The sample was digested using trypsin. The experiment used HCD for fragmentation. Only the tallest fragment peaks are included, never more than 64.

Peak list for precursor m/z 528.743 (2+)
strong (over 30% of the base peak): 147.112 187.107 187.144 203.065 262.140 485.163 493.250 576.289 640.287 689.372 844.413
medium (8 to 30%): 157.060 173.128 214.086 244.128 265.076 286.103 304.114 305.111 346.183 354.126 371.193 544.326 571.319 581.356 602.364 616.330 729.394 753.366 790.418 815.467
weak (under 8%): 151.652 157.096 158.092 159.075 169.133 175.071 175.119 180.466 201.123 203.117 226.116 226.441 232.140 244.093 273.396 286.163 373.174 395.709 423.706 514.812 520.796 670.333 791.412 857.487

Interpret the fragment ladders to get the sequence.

Charge 2+ and m/z 528.743 put the neutral mass of the precursor at 1055.471 Da.

The y ladder begins at 19.018 (water plus a proton) and is read from the C-terminus:
y1 175.119: +156.101 = R
y2 232.140: +57.021 = G
y3 346.183: +114.043 = N
y4 493.250: +147.067 = F
y5 640.287: +147.037 = M(+15.99)
y6 753.366: +113.079 = L/I
Remaining mass between the last y ion and MH+: 303.11 = a gap, not read here

The b ladder begins at 1.007 (a proton) and is read from the N-terminus:
b2 203.065: +202.058 = a mass that would fit A + M, or D + S
b3 304.114: +101.049 = T

From these steps alone: [202.058]TLM[+15.9949]FNGR. Mass does not tell L from I, so L stands for either.

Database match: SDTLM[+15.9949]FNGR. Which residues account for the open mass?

SD accounts for the 202.058 gap (calc. 202.059).
Peptide mass: 1055.471 Da (calculated).

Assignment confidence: 0.99
Ions assigned:
m/z 175.119: y1
m/z 232.140: y2
m/z 346.183: y3
m/z 493.250: y4
m/z 640.287: y5
m/z 753.366: y6
m/z 203.065: b2
m/z 304.114: b3
m/z 158.092: y1-17
m/z 576.289: y5-64
m/z 689.372: y6-64
m/z 790.418: y7-64
m/z 286.103: b3-18
m/z 175.071: a2